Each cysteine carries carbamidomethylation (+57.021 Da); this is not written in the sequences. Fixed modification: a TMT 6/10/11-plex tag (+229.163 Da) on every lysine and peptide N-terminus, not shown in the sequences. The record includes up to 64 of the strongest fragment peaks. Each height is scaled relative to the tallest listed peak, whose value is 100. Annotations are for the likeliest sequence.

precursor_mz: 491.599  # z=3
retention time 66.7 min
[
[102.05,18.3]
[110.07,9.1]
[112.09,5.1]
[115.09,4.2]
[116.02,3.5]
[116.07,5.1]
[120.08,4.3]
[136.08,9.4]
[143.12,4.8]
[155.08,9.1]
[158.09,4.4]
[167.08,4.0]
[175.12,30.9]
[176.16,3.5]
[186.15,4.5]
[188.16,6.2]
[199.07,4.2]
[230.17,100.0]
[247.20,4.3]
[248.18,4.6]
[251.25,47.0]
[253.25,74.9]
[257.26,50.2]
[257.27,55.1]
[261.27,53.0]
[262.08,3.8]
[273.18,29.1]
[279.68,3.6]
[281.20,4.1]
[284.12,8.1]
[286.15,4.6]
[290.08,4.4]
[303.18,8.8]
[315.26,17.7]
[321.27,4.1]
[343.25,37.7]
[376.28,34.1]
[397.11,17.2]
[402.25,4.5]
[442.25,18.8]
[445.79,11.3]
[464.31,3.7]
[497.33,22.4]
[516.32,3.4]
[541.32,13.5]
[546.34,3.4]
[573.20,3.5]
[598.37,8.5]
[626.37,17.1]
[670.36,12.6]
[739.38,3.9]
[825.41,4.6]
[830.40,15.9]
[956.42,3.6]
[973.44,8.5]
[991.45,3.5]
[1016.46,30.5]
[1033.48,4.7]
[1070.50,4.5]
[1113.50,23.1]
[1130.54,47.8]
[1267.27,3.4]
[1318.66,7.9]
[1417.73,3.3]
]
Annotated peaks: [(102.05, "imm(E)"), (112.09, "imm(R-17)"), (158.09, "y1-17"), (175.12, "y1"), (230.17, "whole tag"), (279.68, "y4^2"), (284.12, "internal PGE"), (286.15, "y2-17"), (303.18, "y2"), (315.26, "a1"), (343.25, "b1"), (442.25, "y3-17"), (497.33, "b3"), (541.32, "y4-17"), (573.20, "internal PGECE"), (598.37, "a4"), (626.37, "b4"), (670.36, "y5-17"), (830.40, "y6-17"), (1016.46, "y8-17"), (1033.48, "y8"), (1113.50, "y9-17"), (1130.54, "y9")]
Sequence: LPGECEVRQR [secure, 99%]
Modifications: only the fixed ones | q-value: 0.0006 | Organism: Mytilus galloprovincialis | Measured neutral mass: 1471.775 Da | Residues the ladder does not order: C5-E6, V7-R8

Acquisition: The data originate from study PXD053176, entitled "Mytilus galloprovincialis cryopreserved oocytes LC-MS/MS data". The origin of the sample is Mytilus galloprovincialis. The sample: material: oocytes; multiplexed conditions: seawater control, DMSO 1.5 M, ethylene glycol 1.5 M, each cryoprotectant with flash freezing or monitored slow freezing; fraction: 3. Protease used: trypsin. The spectra were recorded on LTQ Orbitrap Elite.